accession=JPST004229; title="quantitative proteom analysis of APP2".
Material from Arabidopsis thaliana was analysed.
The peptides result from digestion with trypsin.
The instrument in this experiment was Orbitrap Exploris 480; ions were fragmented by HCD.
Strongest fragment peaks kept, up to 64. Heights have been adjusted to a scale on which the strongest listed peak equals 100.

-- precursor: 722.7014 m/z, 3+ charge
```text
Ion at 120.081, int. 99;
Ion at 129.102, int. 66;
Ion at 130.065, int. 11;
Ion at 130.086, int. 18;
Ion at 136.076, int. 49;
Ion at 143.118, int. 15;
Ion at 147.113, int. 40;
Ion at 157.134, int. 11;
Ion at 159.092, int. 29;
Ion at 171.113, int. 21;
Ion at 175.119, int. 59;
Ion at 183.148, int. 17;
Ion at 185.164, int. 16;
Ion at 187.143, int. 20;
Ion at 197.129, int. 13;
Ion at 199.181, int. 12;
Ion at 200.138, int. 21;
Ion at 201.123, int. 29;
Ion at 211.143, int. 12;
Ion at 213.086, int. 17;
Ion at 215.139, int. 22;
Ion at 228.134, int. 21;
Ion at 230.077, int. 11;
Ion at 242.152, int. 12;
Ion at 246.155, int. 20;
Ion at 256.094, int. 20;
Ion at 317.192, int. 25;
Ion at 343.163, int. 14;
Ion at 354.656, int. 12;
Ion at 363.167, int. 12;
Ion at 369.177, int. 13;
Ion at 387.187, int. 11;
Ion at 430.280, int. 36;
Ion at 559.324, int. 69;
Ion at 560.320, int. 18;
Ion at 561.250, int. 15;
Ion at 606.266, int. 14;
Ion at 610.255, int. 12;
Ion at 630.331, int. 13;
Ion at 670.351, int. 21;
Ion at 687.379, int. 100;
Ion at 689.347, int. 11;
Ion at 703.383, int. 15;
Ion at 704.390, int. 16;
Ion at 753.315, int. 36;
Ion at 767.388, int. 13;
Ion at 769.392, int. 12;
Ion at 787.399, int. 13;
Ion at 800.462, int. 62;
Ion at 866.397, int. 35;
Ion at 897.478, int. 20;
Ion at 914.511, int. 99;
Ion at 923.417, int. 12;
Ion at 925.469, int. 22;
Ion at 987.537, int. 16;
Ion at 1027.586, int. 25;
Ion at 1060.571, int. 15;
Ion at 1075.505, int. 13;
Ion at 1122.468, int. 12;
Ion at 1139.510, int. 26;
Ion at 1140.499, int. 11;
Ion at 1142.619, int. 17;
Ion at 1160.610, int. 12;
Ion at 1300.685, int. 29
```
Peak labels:
m/z 175.119: y1 +R
m/z 246.155: y2 +A
m/z 317.192: y3 +A
m/z 430.280: y4 +L
m/z 559.324: y5 +E
m/z 687.379: y6 +Q
m/z 800.462: y7 +L
m/z 914.511: y8 +N
m/z 1027.586: y9 +I
m/z 1142.619: y10 +D
m/z 1300.685: y12 +GT
m/z 606.266: b5
m/z 753.315: b6 +F
m/z 866.397: b7 +L
m/z 923.417: b8 +G
m/z 1139.510: b10 +TD
m/z 925.469: b16^2
m/z 670.351: y6-NH3
m/z 897.478: y8-NH3
m/z 1075.505: b10-CH4SO
m/z 1122.468: b10-NH3
m/z 561.250: b10-H2O^2
m/z 143.118: int. LG-CO
m/z 171.113: int. LG
m/z 200.138: int. IN-CO
m/z 228.134: int. IN
m/z 242.152: int. LQ
m/z 343.163: int. DIN
m/z 387.187: int. LGTD
m/z 120.081: imm(F)
Best match: M[Oxidation]KENSFLGTDINLQELAAR, secure
Modifications: oxidation on M1
Elemental formula: C92H152N26O32S
Calculated monoisotopic mass: 2165.0787 Da
Mass error: +1.7 ppm
Explained intensity: 61%
Backbone bonds with an ion: 14 of 18
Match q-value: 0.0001
Observed mass: 2165.082 Da
Order not shown by the fragments: M1-S5